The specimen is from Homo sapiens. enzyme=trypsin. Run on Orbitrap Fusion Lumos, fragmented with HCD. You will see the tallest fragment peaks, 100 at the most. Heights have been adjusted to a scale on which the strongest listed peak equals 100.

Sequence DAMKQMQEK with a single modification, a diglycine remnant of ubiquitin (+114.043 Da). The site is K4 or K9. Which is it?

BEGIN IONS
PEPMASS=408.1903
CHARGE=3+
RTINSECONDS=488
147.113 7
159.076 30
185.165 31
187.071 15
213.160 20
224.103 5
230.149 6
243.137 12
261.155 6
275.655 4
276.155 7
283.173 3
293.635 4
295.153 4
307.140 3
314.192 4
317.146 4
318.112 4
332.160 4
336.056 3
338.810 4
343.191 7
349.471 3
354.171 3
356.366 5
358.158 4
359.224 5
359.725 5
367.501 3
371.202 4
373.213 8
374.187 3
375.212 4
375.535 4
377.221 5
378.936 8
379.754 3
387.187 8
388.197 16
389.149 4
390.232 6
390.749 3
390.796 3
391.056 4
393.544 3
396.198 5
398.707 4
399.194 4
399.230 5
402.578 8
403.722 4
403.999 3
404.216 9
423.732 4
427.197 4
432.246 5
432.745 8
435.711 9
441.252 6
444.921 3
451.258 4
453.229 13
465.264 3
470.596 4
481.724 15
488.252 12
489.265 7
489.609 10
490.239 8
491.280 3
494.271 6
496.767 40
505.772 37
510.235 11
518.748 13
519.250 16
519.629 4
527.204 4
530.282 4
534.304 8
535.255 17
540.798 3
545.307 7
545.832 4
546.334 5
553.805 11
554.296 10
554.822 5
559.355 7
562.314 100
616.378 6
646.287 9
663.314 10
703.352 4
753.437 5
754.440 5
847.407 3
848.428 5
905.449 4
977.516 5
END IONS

Modification site K4, peptide DAMK[GG]QMQEK. The modification must be on K4, not on K9, to fit y3+ at 404.216, y4+ at 535.255 and y5+ at 663.314.

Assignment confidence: near certain
Annotated peaks: [(147.113, "y1+"), (159.076, "a2+"), (187.071, "b2+"), (276.155, "y2+"), (318.112, "b3+"), (332.160, "y5++"), (387.187, "y3-NH3+"), (404.216, "y3+"), (453.229, "y6++"), (510.235, "y7-NH3++"), (518.748, "y7++"), (519.250, "y7++ iso1"), (535.255, "y4+"), (646.287, "y5-NH3+"), (663.314, "y5+"), (905.449, "y6+")]